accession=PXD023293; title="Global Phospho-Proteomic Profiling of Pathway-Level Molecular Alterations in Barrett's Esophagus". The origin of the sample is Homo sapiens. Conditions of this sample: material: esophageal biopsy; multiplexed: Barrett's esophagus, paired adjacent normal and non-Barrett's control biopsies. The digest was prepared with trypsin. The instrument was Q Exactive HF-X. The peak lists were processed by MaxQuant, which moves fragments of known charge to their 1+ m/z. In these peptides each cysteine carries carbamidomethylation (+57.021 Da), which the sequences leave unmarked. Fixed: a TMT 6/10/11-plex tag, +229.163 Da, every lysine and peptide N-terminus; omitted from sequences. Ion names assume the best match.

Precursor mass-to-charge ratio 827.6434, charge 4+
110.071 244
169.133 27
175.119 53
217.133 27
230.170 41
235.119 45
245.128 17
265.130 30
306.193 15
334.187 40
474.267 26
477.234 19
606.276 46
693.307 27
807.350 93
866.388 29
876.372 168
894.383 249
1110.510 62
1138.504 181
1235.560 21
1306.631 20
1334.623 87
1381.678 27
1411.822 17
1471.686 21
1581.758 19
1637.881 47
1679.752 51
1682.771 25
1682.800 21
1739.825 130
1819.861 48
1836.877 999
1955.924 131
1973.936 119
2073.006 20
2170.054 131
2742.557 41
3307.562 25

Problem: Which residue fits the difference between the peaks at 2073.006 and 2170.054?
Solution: The difference is 97.048, which corresponds to proline (P), residue mass 97.053.

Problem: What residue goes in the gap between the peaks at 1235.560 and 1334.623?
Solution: With a residue mass of 99.068, valine (V) matches the gap of 99.063.

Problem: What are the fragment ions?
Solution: 175.119 is y1 +R; 474.267 is y4 +GLE; 1381.678 is y9; 1581.758 is y11 +AE; 1682.800 is y12 +T; 1739.825 is y13 +G; 1836.877 is y14 +P; 1973.936 is y15 +H; 2073.006 is y16 +V; 2170.054 is y17 +P; 477.234 is b2 +SC; 606.276 is b3 +E; 693.307 is b4 +S; 807.350 is b5 +N; 894.383 is b6 +S; 1138.504 is b8 +PF; 1235.560 is b9 +P; 1334.623 is b10 +V; 1471.686 is b11 +H; 1819.861 is y14-NH3; 1955.924 is y15-H2O; 876.372 is b6-H2O; 866.388 is a6; 1110.510 is a8; 1306.631 is a10; 3307.562 is p; 217.133 is internal-PF-CO; 235.119 is internal-HP; 245.128 is internal-PF; 334.187 is internal-PVH; 110.071 is Imm-H; 230.170 is whole tag

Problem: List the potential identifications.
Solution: SCESNSPFPVHPGTAECCTKEGLER
Posterior probability: 0.99

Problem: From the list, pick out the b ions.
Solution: b2, b3, b4, b5, b6, b8, b9, b10 and b11.

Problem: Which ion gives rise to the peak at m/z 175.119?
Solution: m/z 175.119 represents y1, namely the last residue (R), charge 1+.